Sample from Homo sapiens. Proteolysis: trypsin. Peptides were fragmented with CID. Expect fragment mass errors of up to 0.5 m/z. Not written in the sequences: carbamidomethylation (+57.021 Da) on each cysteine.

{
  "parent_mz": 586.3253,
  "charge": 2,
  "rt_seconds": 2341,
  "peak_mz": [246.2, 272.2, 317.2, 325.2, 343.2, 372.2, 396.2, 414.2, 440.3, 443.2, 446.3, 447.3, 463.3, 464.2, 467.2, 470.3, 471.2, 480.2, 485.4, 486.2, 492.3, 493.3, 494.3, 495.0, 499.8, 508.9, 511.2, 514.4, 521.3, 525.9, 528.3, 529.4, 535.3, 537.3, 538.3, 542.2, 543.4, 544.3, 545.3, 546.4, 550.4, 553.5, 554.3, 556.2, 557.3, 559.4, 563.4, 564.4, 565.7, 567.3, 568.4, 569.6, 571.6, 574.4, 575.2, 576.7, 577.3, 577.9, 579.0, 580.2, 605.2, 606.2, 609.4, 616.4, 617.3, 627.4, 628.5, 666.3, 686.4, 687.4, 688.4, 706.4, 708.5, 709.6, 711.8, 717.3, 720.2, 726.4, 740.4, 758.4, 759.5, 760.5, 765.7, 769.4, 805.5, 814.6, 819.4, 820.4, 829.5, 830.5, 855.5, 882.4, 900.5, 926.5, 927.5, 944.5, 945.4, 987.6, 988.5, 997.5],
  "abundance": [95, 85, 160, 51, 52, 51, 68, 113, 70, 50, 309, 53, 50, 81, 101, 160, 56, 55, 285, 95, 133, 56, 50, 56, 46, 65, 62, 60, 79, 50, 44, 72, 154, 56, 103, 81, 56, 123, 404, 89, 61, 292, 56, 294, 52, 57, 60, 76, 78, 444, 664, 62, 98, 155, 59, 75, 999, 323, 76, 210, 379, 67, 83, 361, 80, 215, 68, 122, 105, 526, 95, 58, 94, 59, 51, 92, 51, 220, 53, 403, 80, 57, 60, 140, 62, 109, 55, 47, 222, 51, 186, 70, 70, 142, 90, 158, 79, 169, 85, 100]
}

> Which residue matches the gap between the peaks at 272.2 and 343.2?
The separation is 71.0, consistent with alanine (A) at residue mass 71.0.

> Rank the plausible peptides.
IASAAAAAVEAAR
P(correct): 99%

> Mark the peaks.
246.2: y2, 272.2: b3, 317.2: y3, 325.2: b4-H2O, 343.2: b4, 396.2: b5-H2O, 414.2: b5, 446.3: y4, 447.3: y4 M+1, 467.2: b6-H2O, 485.4: b6, 486.2: b6 M+1, 538.3: b7-H2O, 545.3: y5, 546.4: y5 M+1, 556.2: b7, 557.3: b7 M+1, 577.3: precursor-H2O^2+, 609.4: b8-H2O, 616.4: y6, 617.3: y6 M+1, 627.4: b8, 628.5: b8 M+1, 687.4: y7, 688.4: y7 M+1, 708.5: b9-H2O, 726.4: b9, 740.4: y8-H2O, 758.4: y8, 759.5: y8 M+1, 829.5: y9, 830.5: y9 M+1, 855.5: b10, 882.4: y10-H2O, 900.5: y10, 926.5: b11, 927.5: b11 M+1, 987.6: y11, 988.5: y11 M+1, 997.5: b12

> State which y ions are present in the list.
y2, y3, y4, y5, y6, y7, y8, y9, y10 and y11.